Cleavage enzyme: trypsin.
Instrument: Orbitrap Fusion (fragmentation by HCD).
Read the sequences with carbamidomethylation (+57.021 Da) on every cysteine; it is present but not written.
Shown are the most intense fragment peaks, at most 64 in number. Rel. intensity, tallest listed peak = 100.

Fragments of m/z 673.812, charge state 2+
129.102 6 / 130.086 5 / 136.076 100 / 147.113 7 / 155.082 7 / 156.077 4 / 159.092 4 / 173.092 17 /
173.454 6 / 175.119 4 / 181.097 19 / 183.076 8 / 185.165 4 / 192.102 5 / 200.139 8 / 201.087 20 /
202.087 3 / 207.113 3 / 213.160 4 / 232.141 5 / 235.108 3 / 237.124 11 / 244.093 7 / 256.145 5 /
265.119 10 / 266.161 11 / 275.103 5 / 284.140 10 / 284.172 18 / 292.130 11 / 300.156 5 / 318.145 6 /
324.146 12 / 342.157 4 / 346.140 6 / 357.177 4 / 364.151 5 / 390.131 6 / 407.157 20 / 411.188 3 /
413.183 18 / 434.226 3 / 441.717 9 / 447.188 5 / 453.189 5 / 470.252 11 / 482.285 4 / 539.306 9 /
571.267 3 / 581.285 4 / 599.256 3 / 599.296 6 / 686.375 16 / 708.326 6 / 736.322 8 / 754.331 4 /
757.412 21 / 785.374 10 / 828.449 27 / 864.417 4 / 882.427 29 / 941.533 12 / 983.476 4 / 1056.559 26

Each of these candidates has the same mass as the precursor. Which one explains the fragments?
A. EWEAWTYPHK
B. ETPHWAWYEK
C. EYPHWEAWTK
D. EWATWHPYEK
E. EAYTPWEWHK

Answer: E

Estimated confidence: 0.99
Ions assigned: y1-H2O 129.10; y1-NH3 130.09; Y immonium 136.08; y1 147.11; W immonium 159.09; a2 173.09; b2-H2O 183.08; b2 201.09; int AY-CO 207.11; int AY 235.11; int YT-CO 237.12; int PW-CO 256.15; int YT 265.12; y2-H2O 266.16; int PW 284.14; y2 284.17; int WH 324.15; b3-H2O 346.14; b3 364.15; int PWE 413.18; y6(2+) 441.72; b4-H2O 447.19; int EWH 453.19; y3 470.25; y4-H2O 581.29; y4 599.30; int PWEWH 736.32; y5 785.37; y6-H2O 864.42; y6 882.43; y7 983.48
Likely also present: YQDLAAFGHIGR, charge 2, m/z 674.35; its peaks: y1 175.12; y2 232.14; b2 292.13; b3 407.16; y4 482.29; y5 539.31; y6 686.38; y7 757.41; y8 828.45; y9 941.53; y10 1056.56